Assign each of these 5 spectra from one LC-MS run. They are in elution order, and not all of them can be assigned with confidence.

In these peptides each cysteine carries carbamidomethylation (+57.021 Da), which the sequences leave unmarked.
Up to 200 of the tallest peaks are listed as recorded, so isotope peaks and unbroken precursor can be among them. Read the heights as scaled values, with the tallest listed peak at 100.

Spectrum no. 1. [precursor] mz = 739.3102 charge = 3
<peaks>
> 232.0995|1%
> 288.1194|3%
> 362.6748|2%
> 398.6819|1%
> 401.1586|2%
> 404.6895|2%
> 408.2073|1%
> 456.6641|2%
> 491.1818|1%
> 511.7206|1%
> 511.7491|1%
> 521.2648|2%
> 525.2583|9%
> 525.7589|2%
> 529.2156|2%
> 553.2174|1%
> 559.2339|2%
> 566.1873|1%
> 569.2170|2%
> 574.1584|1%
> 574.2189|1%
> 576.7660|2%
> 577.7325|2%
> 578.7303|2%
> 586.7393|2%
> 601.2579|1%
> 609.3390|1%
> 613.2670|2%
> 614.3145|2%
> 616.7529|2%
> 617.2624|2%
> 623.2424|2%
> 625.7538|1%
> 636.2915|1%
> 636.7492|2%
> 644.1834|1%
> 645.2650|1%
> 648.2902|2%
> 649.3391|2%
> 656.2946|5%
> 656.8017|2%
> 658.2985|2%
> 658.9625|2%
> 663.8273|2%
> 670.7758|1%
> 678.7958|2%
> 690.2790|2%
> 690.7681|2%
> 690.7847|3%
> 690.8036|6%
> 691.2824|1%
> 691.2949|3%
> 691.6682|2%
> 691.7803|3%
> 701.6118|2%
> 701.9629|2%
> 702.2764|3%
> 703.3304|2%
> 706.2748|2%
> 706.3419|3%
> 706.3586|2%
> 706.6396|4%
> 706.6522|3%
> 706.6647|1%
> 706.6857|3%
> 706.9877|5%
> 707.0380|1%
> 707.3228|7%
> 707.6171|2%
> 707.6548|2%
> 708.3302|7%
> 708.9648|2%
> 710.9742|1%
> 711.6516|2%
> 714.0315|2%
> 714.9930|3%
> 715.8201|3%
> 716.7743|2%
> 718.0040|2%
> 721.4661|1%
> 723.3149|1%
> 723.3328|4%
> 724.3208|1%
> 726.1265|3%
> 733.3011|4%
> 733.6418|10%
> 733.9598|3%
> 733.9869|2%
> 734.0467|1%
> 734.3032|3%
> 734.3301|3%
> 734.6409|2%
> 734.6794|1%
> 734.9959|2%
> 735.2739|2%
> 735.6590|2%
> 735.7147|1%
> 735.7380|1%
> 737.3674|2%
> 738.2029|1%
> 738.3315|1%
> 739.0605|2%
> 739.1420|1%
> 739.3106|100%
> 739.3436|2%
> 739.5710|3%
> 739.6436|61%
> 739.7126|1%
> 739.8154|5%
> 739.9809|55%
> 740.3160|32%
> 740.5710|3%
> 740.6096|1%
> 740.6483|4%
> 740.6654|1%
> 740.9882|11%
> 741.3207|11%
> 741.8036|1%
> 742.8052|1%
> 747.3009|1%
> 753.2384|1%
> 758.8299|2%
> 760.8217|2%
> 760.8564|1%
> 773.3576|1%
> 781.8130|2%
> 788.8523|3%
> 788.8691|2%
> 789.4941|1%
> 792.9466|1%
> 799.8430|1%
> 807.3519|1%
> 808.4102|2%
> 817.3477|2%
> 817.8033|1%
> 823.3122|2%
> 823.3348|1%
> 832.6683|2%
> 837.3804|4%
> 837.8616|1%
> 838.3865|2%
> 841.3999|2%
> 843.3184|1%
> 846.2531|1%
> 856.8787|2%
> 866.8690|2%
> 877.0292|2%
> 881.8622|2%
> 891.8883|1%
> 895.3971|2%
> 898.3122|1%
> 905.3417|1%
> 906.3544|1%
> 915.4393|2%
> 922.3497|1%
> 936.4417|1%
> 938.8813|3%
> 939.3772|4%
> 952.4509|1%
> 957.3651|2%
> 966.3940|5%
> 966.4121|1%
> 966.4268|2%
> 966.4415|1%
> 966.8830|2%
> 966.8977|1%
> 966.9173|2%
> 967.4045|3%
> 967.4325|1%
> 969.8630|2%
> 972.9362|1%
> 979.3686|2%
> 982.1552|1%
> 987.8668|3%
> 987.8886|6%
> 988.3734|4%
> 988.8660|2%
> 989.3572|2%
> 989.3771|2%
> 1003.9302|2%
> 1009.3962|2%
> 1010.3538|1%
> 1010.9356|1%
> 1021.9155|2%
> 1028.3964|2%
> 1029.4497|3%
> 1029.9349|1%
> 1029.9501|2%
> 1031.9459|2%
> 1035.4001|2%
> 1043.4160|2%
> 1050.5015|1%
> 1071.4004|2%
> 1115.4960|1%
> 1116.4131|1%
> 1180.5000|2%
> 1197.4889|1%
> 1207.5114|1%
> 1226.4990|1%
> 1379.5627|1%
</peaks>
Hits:
  IKDEDHS[+79.9663]PTFENSDCTLK, 85%
Backbone bonds with an ion: 9 of 17
Organism: Homo sapiens
Precursor neutral mass: 2214.909 Da
Fragment ions:
  521.2648 y4
  576.7660 b10-H3PO4++
  616.7529 b10-H2O++
  625.7538 b10++
  636.2915 y5
  656.2946 y11++
  656.8017 y11++ isotope
  690.2790 b11++
  690.8036 y12-H3PO4++
  701.6118 y17+++
  706.6522 precursor-H3PO4+++
  706.9877 precursor-H3PO4+++ isotope
  707.3228 precursor-H3PO4+++ 2nd isotope
  707.6548 precursor-H3PO4+++ 3rd isotope
  723.3328 y6
  733.3011 precursor-H2O+++
  733.6418 precursor-NH3+++
  739.3106 precursor+++
  739.6436 precursor+++ isotope
  739.9809 precursor+++ 2nd isotope
  740.3160 precursor+++ 3rd isotope
  747.3009 b12++
  781.8130 b13-H2O++
  807.3519 b7-H3PO4
  837.3804 y7
  838.3865 y7 isotope
  905.3417 b7
  938.8813 y16-H3PO4++
  939.3772 y16-H3PO4++ isotope
  966.4268 y8
  969.8630 b16-H2O++
  979.3686 y16-NH3++
  987.8668 y16++
  988.3734 y16++ isotope
  1035.4001 b17++
  1043.4160 y17-NH3++
  1197.4889 y10-NH3
  1379.5627 b11

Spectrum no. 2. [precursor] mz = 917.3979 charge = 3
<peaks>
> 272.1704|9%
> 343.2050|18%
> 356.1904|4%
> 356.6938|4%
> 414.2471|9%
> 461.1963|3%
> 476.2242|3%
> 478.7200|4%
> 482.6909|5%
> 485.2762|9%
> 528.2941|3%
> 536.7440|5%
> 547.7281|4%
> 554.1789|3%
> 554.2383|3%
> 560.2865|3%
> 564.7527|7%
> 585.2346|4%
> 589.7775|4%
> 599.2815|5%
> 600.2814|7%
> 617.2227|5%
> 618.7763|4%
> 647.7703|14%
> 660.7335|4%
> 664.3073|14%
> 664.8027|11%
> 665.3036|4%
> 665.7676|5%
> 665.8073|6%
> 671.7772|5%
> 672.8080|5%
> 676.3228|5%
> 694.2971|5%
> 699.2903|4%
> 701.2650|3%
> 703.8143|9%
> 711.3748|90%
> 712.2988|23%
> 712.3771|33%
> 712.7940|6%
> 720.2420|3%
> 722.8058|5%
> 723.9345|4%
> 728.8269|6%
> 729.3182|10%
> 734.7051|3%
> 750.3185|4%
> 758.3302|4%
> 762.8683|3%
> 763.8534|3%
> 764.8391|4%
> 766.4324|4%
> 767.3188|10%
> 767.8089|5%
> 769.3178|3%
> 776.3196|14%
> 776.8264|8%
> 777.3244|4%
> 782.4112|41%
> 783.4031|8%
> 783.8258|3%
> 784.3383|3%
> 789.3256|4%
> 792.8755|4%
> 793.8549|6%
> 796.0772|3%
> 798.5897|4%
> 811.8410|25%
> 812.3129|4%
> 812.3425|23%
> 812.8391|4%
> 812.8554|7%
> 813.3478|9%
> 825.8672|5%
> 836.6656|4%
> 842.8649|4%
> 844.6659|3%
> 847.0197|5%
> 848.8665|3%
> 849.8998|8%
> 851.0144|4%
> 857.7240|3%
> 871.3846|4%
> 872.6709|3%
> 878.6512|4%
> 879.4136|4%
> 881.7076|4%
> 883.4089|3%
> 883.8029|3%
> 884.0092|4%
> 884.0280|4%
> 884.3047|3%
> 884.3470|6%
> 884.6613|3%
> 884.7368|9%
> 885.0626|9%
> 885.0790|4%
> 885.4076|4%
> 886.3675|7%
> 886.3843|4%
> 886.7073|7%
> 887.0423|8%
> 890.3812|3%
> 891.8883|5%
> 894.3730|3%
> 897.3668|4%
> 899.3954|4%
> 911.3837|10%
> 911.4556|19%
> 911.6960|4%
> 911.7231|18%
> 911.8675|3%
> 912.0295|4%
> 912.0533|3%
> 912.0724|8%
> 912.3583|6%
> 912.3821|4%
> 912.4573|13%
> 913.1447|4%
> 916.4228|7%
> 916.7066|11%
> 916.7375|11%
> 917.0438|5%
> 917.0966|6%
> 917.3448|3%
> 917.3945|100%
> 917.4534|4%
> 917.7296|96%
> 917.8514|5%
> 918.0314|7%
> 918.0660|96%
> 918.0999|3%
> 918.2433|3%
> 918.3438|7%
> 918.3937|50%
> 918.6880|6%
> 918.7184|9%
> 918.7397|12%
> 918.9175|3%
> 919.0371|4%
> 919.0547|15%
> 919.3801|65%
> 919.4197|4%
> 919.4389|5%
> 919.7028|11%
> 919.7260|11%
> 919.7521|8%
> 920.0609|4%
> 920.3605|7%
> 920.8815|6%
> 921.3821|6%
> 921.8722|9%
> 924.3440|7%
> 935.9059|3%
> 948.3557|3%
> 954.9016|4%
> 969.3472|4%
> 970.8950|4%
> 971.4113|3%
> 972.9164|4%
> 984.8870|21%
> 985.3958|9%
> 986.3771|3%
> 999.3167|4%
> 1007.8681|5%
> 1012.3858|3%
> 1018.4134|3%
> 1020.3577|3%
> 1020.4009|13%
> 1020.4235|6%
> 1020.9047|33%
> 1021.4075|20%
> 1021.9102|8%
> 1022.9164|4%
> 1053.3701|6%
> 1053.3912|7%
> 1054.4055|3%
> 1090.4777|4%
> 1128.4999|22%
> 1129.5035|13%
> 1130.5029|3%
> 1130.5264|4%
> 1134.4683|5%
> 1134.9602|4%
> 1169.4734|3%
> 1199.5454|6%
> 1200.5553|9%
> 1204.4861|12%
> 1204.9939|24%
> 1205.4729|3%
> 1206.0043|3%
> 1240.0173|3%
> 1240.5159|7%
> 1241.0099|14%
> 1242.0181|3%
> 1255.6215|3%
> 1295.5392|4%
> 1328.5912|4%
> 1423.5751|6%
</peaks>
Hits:
  RGEAAS[+79.9663]GSGAELQEQAGCEAPEAAAPR, 50%
  RGEAASGS[+79.9663]GAELQEQAGCEAPEAAAPR, 50%
Organism: Homo sapiens
Precursor neutral mass: 2749.172 Da
Fragment ions (first sequence):
  272.1704 y2
  343.2050 y3
  356.1904 y7++
  356.6938 y7++ isotope
  414.2471 y4
  485.2762 y5
  564.7527 y11++
  600.2814 y12++
  647.7703 b13++
  664.3073 y13++
  664.8027 y13++ isotope
  665.3036 y13++ 2nd isotope
  665.8073 y13++ 3rd isotope
  711.3748 y7
  712.2988 b14++
  712.3771 y7 isotope
  712.7940 b14++ isotope
  728.8269 y14++
  767.3188 b15-H2O++
  767.8089 b15-NH3++
  776.3196 b15++
  776.8264 b15++ isotope
  777.3244 b15++ 2nd isotope
  782.4112 y8
  784.3383 y15-NH3++
  811.8410 b16++
  812.3425 b16++ isotope
  812.8391 b16++ 2nd isotope
  871.3846 b18-H3PO4++
  884.7368 precursor-H3PO4+++
  885.0790 precursor-H3PO4+++ isotope
  885.4076 precursor-H3PO4+++ 2nd isotope
  911.3837 precursor-H2O+++
  911.4556 y9
  911.7231 precursor-NH3+++
  911.8675 b18-NH3++
  912.0533 precursor-NH3+++ isotope
  912.3821 precursor-NH3+++ 2nd isotope
  917.3945 precursor+++
  917.7296 precursor+++ isotope
  918.0660 precursor+++ 2nd isotope
  920.3605 b18++
  924.3440 b10
  935.9059 b19-H3PO4++
  971.4113 b20-H3PO4++
  984.8870 b19++
  985.3958 b19++ isotope
  1020.4009 b20++
  1053.3912 b11
  1128.4999 y11
  1129.5035 y11 isotope
  1130.5029 y11 2nd isotope
  1199.5454 y12
  1200.5553 y12 isotope
  1204.4861 b24++
  1204.9939 b24++ isotope
  1240.0173 b25++
  1240.5159 b25++ isotope
  1241.0099 b25++ 2nd isotope
  1423.5751 b14

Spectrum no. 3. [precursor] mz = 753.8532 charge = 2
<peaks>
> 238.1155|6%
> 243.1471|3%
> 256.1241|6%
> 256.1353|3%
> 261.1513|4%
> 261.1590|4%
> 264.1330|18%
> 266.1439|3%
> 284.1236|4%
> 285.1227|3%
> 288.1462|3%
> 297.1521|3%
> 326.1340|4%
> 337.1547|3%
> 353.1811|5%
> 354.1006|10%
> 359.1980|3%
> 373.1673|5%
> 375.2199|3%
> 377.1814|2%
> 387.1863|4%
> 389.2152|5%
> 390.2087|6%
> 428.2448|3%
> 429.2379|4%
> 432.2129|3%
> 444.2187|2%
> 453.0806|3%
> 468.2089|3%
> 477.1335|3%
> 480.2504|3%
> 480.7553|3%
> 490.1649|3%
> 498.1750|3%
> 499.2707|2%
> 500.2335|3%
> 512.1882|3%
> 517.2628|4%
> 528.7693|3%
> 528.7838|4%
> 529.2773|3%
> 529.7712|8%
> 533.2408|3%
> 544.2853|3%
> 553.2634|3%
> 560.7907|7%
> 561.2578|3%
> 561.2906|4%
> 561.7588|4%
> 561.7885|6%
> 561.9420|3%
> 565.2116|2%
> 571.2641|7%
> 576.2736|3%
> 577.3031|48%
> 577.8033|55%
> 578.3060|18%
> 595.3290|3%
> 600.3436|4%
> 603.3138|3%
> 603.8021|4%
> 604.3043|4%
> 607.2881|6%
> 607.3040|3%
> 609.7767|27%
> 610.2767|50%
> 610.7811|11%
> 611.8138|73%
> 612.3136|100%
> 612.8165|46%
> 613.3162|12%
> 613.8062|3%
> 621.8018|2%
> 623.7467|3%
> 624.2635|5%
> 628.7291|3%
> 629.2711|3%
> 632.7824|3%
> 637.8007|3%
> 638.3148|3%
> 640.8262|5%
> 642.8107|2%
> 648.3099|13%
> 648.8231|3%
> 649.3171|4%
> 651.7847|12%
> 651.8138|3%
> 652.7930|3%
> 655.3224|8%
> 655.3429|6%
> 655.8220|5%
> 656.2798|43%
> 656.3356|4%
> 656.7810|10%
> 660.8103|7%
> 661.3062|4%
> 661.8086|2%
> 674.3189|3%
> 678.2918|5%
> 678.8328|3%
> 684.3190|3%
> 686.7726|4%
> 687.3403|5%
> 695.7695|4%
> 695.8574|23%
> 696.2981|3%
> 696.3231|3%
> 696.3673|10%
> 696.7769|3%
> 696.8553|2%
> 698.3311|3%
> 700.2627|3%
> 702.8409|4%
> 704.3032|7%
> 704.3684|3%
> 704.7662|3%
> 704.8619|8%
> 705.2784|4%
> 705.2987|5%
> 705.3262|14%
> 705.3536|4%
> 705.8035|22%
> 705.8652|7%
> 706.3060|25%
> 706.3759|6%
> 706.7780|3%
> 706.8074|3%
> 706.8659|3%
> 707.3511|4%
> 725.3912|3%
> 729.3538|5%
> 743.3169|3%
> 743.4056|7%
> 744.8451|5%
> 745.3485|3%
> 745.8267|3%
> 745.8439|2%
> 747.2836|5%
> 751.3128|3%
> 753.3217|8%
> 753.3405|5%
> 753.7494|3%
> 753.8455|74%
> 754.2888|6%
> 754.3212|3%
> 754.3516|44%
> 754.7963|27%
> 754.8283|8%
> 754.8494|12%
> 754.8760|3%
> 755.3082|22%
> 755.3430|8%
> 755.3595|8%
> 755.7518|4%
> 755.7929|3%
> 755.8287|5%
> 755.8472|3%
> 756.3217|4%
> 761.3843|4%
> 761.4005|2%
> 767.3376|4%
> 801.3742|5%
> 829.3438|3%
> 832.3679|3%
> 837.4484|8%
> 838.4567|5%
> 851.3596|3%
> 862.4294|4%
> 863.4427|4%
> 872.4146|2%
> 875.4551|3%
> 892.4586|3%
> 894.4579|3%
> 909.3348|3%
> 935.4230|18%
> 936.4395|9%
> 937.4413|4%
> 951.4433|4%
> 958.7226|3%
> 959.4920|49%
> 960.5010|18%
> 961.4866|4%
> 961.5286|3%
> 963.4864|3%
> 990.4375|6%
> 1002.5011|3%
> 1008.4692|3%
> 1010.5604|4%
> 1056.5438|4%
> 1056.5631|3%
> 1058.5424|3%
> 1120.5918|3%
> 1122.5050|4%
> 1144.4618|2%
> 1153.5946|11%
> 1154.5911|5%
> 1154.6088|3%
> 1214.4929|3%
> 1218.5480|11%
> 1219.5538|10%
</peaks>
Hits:
  VSS[+79.9663]PPPTIMQQNK, 98%
Backbone bonds with an ion: 11 of 12
Organism: Homo sapiens
Precursor neutral mass: 1505.692 Da
Fragment ions:
  256.1241 b3-H3PO4
  261.1590 y2
  353.1811 b4-H3PO4
  354.1006 b3
  389.2152 y3
  480.2504 y8++
  480.7553 y8++ isotope
  517.2628 y4
  528.7838 y9++
  577.3031 y10++
  577.8033 y10++ isotope
  578.3060 y10++ 2nd isotope
  611.8138 y11-H3PO4++
  612.3136 y11-H3PO4++ isotope
  612.8165 y11-H3PO4++ 2nd isotope
  613.3162 y11-H3PO4++ 3rd isotope
  648.3099 y5
  649.3171 y5 isotope
  651.7847 y11-H2O++
  655.3224 y12-H3PO4++
  655.8220 y12-H3PO4++ isotope
  660.8103 y11++
  661.3062 y11++ isotope
  661.8086 y11++ 2nd isotope
  704.3032 y12++
  704.8619 precursor-H3PO4++
  744.8451 precursor-H2O++
  745.3485 precursor-H2O++ isotope
  745.8439 precursor-H2O++ 2nd isotope
  753.8455 precursor++
  754.3516 precursor++ isotope
  754.8494 precursor++ 2nd isotope
  761.3843 y6
  862.4294 y7
  892.4586 b9-H3PO4
  959.4920 y8
  960.5010 y8 isotope
  990.4375 b9
  1056.5438 y9
  1153.5946 y10
  1154.5911 y10 isotope

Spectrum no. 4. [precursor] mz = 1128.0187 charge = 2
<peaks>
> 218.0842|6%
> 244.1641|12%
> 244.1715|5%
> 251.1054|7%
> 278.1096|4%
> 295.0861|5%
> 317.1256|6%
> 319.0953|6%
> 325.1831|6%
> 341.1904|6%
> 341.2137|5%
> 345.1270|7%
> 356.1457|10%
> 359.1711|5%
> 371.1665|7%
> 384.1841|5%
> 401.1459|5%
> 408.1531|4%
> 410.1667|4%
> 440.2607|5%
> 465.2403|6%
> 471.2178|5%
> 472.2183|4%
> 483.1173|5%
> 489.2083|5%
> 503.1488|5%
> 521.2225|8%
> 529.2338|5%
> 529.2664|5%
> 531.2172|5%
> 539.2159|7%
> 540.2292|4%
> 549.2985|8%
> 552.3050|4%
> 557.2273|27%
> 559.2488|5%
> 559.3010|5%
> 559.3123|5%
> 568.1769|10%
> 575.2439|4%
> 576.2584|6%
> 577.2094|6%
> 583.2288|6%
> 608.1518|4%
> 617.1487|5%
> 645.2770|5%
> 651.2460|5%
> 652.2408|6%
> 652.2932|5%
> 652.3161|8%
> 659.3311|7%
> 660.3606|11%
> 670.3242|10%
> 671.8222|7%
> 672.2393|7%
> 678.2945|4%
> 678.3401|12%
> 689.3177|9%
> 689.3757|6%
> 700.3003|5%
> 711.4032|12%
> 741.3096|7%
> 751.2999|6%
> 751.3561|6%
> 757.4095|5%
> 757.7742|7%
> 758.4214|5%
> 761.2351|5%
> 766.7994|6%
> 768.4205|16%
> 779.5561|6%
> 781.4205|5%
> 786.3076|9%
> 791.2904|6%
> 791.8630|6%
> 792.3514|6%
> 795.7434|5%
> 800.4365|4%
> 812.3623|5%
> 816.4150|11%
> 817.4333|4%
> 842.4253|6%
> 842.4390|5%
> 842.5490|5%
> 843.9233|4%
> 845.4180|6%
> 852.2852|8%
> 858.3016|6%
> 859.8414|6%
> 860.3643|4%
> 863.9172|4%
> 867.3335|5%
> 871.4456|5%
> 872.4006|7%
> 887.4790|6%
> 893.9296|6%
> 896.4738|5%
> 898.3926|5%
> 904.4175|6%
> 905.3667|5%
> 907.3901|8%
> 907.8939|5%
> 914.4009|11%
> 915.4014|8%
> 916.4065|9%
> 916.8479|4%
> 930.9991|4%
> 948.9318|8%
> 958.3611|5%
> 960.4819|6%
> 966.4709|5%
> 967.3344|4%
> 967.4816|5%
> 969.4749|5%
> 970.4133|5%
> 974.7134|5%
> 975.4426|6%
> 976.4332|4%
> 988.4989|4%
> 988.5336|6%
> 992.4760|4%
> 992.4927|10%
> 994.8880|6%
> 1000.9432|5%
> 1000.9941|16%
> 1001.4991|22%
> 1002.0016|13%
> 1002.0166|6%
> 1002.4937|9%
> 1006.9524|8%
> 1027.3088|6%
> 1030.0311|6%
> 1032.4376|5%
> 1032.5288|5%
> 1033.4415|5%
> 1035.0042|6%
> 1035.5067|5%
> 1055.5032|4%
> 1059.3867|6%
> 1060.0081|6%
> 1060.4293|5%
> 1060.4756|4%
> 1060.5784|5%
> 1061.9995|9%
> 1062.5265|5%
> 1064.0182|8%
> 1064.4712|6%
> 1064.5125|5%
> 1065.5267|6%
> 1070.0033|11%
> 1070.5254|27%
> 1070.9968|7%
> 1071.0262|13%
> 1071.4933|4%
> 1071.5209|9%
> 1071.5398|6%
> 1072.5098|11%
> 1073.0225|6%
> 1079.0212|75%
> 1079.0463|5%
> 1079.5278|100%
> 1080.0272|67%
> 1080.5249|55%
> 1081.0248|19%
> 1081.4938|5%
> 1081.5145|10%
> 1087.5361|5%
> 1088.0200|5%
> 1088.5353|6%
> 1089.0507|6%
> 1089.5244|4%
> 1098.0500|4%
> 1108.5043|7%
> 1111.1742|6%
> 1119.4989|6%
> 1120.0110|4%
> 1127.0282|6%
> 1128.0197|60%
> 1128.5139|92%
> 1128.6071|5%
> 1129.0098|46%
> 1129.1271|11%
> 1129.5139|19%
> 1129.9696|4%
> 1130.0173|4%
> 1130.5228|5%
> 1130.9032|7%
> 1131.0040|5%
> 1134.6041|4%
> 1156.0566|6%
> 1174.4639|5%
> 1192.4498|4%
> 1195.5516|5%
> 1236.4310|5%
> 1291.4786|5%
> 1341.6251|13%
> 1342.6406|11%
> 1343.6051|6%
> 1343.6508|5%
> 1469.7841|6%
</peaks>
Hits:
  S[+79.9663]SPYGTLKPEEMSGPGLAEPK, 80%
  SS[+79.9663]PYGTLKPEEMSGPGLAEPK, 10%
Organism: Homo sapiens
Precursor neutral mass: 2254.023 Da
Fragment ions (first sequence):
  244.1641 y2
  325.1831 int. GPGL
  356.1457 int. PEE
  575.2439 b6-H3PO4
  711.4032 y7
  768.4205 y8
  786.3076 b7
  816.4150 b8-H3PO4
  842.4253 y16++
  914.4009 b8
  915.4014 b8 isotope
  916.4065 b8 2nd isotope
  969.4749 y10-NH3
  992.4927 y19-NH3++
  1000.9941 y19++
  1001.4991 y19++ isotope
  1002.0016 y19++ 2nd isotope
  1079.0212 precursor-H3PO4++
  1079.5278 precursor-H3PO4++ isotope
  1080.0272 precursor-H3PO4++ 2nd isotope
  1080.5249 precursor-H3PO4++ 3rd isotope
  1119.4989 precursor-NH3++
  1128.0197 precursor++
  1128.5139 precursor++ isotope
  1129.0098 precursor++ 2nd isotope
  1129.5139 precursor++ 3rd isotope
  1341.6251 y13

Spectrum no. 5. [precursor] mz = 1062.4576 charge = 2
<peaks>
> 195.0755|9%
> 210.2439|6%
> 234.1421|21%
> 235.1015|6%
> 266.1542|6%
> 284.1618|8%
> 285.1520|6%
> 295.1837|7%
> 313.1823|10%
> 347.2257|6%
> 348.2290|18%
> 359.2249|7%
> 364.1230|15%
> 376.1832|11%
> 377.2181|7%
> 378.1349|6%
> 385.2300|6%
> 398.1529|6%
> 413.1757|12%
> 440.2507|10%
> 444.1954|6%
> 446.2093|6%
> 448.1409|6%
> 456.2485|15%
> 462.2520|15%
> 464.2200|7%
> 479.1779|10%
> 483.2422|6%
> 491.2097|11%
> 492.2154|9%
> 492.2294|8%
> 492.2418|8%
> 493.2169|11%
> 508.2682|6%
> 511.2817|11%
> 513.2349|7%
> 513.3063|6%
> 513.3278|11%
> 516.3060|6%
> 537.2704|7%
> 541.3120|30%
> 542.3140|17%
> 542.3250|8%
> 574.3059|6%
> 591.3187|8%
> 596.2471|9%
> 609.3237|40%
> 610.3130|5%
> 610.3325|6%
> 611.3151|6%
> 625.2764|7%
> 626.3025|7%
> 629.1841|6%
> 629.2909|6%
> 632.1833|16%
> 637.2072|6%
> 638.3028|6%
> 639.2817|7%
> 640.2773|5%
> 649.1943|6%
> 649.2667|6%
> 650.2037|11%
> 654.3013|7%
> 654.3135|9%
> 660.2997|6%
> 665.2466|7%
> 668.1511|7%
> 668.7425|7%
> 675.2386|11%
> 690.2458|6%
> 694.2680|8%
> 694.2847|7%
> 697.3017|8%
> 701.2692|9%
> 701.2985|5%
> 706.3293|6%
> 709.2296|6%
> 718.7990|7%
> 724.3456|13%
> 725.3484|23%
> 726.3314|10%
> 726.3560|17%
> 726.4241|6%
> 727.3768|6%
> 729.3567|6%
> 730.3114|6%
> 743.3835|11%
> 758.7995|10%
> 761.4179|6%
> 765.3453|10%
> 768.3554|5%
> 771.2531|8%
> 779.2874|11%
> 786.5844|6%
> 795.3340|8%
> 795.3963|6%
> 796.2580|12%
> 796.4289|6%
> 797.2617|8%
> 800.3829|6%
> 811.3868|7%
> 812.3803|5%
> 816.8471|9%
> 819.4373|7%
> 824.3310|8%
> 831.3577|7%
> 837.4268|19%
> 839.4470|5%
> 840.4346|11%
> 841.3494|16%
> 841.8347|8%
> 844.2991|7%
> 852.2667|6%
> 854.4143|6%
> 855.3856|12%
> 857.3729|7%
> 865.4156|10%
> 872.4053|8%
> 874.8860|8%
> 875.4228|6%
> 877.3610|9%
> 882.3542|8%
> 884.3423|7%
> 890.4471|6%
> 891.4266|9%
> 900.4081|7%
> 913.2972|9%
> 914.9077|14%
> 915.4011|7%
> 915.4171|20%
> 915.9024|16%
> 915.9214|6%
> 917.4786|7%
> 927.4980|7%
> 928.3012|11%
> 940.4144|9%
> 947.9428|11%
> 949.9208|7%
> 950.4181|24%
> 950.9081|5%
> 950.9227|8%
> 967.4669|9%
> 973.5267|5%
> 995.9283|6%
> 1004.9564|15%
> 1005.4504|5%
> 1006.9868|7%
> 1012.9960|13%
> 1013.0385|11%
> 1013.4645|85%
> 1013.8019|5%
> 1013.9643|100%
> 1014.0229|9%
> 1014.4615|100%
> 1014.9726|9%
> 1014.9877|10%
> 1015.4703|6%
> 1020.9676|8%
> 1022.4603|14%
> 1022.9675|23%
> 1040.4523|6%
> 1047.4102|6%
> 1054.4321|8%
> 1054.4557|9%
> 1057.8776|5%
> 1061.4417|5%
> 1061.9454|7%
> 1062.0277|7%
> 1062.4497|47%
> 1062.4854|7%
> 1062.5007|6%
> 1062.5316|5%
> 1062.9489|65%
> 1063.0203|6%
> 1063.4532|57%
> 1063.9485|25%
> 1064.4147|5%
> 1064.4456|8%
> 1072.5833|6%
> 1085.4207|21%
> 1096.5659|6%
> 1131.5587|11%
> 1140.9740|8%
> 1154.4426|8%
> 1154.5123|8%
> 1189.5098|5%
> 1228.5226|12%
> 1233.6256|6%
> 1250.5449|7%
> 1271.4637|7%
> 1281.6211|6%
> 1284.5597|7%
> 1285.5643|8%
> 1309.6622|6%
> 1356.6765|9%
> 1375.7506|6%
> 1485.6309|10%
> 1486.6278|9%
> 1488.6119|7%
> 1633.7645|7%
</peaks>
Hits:
  KS[+79.9663]PVFSDEDSDLDFDISK, 99%
Backbone bonds with an ion: 13 of 17
Organism: Homo sapiens
Precursor neutral mass: 2122.901 Da
Fragment ions:
  234.1421 y2
  347.2257 y3
  364.1230 int. S[+79.9663]PV
  376.1832 int. LDF
  462.2520 y4
  479.1779 int. FSDE
  491.2097 int. DLDF
  492.2294 b4
  541.3120 b5-H3PO4
  542.3140 b5-H3PO4 isotope
  591.3187 y5-H2O
  609.3237 y5
  610.3325 y5 isotope
  639.2817 b5
  706.3293 y6-H2O
  724.3456 y6
  726.3314 b6
  743.3835 b7-H3PO4
  816.8471 y14++
  819.4373 y7-H2O
  824.3310 b7-NH3
  837.4268 y7
  841.3494 b7
  857.3729 y15-H2O++
  872.4053 b8-H3PO4
  914.9077 y16++
  915.4011 y16++ isotope
  915.4171 y16++ isotope
  915.9024 y16++ 2nd isotope
  915.9214 y16++ 2nd isotope
  940.4144 b17-H3PO4++
  1013.4645 precursor-H3PO4++
  1013.9643 precursor-H3PO4++ isotope
  1014.4615 precursor-H3PO4++ 2nd isotope
  1022.4603 y9-NH3
  1062.4497 precursor++
  1085.4207 b9
  1154.4426 b10-H2O
  1154.5123 y10
  1189.5098 b11-H3PO4
  1485.6309 y13
  1486.6278 y13 isotope

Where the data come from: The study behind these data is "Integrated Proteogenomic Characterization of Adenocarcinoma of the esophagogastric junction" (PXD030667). Taxonomy: Homo sapiens. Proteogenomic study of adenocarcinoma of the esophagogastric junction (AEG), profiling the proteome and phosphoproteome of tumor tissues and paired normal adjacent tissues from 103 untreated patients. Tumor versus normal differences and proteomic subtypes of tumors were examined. Proteins were cut into peptides with trypsin. Instrument = autoflex.